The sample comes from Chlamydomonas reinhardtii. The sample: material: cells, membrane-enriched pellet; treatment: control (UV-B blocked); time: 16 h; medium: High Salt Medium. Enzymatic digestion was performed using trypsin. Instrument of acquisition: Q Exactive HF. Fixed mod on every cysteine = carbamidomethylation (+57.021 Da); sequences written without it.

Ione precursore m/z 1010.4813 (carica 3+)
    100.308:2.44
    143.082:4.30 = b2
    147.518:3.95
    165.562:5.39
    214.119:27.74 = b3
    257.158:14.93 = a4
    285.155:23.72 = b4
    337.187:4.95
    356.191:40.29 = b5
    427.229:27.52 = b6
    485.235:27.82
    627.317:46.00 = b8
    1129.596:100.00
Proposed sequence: AAAAAAEAVNAAVEAAADEQQQQEETTDKK
Conf.: low, 60%